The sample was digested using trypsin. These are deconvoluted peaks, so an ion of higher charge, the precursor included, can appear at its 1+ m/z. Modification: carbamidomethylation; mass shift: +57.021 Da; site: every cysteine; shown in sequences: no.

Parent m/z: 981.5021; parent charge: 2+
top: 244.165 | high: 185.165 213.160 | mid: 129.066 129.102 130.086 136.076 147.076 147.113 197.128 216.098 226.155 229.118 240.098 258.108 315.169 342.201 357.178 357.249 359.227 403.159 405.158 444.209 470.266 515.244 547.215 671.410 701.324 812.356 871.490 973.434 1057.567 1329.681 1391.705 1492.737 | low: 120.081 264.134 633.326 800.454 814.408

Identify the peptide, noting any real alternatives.
LVEQYGSQWAETNVIPK
Assignment confidence: 0.99
Close rivals: none found

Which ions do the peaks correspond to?
y1 (147.113) | y2 (244.165) | y3 (357.249) | y6 (671.410) | y7 (800.454) | y8 (871.490) | y9 (1057.567) | y12 (1329.681) | y13 (1492.737) | b2 (213.160) | b3 (342.201) | b4 (470.266) | b5 (633.326) | y1-H2O (129.102) | y1-NH3 (130.086) | y2-H2O (226.155) | a2 (185.165) | int. SQ (216.098) | int. VE (229.118) | int. EQ-H2O (240.098) | int. EQ (258.108) | int. TNV (315.169) | int. VEQ (357.178) | int. ETNV (444.209) | imm Y (136.076)

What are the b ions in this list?
b2, b3, b4 and b5.

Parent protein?
Protein phosphatase PP2A regulatory subunit A (LOC118270367, A0A9R0D6C8, Spodoptera frugiperda), residues 471 to 487; number of other genes with the same peptide: 2.